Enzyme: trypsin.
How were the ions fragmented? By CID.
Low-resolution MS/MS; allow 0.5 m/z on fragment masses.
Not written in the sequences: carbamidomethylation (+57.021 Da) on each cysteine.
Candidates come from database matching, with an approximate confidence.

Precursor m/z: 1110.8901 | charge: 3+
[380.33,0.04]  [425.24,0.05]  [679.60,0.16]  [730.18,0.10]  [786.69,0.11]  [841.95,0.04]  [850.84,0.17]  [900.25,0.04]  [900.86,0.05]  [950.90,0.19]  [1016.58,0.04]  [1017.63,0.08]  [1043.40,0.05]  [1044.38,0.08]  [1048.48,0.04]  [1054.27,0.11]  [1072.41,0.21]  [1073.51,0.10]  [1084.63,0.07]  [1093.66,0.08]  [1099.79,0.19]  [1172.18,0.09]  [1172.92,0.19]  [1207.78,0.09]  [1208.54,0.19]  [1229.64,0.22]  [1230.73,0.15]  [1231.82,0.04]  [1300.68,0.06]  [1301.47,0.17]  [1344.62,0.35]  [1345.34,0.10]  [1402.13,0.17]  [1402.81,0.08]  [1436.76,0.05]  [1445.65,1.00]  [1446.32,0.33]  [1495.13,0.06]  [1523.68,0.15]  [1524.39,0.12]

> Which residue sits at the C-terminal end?
Arginine (R).

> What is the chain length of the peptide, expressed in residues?
32 amino acid residues.

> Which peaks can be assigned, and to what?
1017.63 = y9, 1229.64 = y11 +PD, 679.60 = y12^2+ +K, 730.18 = y13^2+ +T, 786.69 = y14^2+ +I, 850.84 = y15^2+ +Q, 950.90 = y17^2+ +TV, 1072.41 = y19^2+ +GW, 1172.18 = y21^2+ +LS, 1207.78 = y22^2+ +A, 1300.68 = y24^2+ +GE, 1344.62 = y25^2+ +S, 1402.13 = y26^2+ +D, 1445.65 = y27^2+ +S, 1495.13 = y28^2+ +V, 1523.68 = y29^2+ +G, 1054.27 = y30^3+ +N, 1099.79 = b22^2+, 425.24 = b5-NH3, 1084.63 = b12-NH3, 1230.73 = y11 13C

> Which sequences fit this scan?
1) NGNGVSDSGEALSGWTVQITKPDQSQVSVLTR (almost certain, 99%)

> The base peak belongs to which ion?
The ion observed at m/z 1445.65 is y27^2+. It represents the last 27 residues (SDSGEALSGWTVQITKPDQSQVSVLTR), charge 2+.

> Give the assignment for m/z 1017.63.
The ion y9 accounts for m/z 1017.63: the last 9 residues (QSQVSVLTR), charge 1+.